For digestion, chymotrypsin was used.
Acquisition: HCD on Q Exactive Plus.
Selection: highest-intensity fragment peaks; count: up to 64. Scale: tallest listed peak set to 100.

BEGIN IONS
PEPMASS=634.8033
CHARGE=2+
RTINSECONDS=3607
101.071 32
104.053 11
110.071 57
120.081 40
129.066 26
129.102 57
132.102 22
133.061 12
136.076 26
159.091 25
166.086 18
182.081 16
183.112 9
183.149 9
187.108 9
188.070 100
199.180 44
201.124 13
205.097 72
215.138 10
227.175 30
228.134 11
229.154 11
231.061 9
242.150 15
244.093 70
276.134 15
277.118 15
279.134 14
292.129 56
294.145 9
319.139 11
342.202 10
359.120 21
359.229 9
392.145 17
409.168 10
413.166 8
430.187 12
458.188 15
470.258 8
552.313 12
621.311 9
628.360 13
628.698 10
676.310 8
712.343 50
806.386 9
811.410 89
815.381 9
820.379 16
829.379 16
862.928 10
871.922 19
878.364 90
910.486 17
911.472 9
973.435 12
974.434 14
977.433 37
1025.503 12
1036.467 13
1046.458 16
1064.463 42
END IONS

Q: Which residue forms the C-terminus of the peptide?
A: Tyrosine, symbol Y.

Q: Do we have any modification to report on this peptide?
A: Yes. Mods: carbamidomethylation on C7.

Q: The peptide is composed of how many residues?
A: Residues: 11.

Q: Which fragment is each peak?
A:
m/z 182.081: y_1
m/z 552.313: y_4
m/z 712.343: y_5
m/z 811.410: y_6
m/z 910.486: y_7
m/z 1025.503: y_8
m/z 129.066: b_2
m/z 244.093: b_3
m/z 359.120: b_4
m/z 458.188: b_5
m/z 974.434: b_9
m/z 101.071: a_2
m/z 136.076: immonium Y

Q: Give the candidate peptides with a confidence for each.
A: GADDVVC(+57.02)TRIY
Posterior probability: 90%

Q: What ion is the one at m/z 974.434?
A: m/z 974.434 = b_9; the first 9 residues (GADDVVCTR), charge 1+.

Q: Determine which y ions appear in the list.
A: y1, y4, y5, y6, y7 and y8.